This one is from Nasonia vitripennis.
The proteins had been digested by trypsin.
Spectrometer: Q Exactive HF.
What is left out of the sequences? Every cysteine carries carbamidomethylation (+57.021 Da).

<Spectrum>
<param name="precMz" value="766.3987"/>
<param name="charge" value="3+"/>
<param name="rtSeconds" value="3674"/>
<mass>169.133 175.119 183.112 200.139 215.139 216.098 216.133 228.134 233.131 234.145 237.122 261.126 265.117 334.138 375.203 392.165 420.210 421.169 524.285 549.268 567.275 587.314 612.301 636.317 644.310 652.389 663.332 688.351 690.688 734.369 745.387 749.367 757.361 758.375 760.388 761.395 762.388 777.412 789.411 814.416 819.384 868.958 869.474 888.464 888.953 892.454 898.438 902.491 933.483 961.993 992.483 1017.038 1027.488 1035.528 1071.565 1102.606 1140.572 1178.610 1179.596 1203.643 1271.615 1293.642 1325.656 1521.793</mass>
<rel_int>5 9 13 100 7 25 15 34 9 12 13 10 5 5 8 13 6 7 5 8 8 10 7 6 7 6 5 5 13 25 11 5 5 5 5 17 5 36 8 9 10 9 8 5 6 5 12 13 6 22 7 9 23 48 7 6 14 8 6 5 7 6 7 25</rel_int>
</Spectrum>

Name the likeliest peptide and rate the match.
NIFGESKPVFGESKPIFGESK
Posterior probability: 0.99
Competing matches: none in contention

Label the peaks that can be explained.
234.145	y2 +SK
420.210	y4 +GE
567.275	y5 +F
777.412	y7 +PI
1178.610	y11
1325.656	y12 +F
663.332	y12++
1521.793	y14 +PV
761.395	y14++
868.958	y16++ +SK
933.483	y17++ +E
961.993	y18++ +G
1035.528	y19++ +F
690.688	y19+++
228.134	b2 +NI
375.203	b3 +F
216.133	y2-H2O
549.268	y5-H2O
758.375	b7-H2O
644.310	b12-H2O++
200.139	a2
760.388	parent-H2O+++
334.138	int(FGE)
421.169	int(FGES)